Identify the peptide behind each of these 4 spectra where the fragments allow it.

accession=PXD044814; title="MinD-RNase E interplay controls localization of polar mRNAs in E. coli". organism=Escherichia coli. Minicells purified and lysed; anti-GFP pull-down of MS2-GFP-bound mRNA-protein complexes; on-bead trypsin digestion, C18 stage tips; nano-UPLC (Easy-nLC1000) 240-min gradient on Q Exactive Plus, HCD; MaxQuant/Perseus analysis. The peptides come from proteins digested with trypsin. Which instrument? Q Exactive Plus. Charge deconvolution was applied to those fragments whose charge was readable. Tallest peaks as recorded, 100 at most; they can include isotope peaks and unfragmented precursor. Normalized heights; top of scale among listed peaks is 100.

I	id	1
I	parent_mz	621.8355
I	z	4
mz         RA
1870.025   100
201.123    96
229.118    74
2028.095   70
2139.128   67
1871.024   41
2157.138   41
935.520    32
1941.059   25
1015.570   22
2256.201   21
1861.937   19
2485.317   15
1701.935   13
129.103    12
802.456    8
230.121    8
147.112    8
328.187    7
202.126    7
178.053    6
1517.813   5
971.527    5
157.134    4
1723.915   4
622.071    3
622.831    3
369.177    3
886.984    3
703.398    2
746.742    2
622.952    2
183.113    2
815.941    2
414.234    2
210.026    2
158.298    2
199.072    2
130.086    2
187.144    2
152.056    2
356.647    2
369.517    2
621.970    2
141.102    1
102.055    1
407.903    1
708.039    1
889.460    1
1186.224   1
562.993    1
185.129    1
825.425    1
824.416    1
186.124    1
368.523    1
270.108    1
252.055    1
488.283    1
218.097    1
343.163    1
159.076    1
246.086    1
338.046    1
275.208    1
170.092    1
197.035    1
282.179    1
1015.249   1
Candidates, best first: no reliable match

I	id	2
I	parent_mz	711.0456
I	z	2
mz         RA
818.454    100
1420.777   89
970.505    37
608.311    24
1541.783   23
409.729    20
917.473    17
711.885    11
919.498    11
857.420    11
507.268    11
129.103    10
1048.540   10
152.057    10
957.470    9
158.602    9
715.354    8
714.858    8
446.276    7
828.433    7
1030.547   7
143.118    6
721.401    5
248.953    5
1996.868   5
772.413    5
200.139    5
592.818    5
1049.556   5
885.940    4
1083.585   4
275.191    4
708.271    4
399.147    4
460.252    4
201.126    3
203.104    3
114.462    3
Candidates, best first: no confident match

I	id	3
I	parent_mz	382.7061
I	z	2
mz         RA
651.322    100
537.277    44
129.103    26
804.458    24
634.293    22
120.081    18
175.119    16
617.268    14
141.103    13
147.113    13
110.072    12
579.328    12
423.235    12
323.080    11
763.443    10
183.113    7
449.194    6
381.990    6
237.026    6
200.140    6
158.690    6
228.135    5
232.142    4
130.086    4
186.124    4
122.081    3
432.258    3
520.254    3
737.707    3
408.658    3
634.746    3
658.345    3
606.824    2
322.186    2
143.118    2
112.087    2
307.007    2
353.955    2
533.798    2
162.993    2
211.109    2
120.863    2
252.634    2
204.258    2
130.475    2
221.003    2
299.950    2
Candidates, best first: unassigned

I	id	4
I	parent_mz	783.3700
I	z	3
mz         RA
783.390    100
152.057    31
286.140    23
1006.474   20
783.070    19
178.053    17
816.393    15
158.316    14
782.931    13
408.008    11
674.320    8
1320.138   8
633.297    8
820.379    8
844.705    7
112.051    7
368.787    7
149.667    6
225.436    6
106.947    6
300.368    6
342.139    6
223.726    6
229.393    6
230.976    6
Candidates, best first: no confident match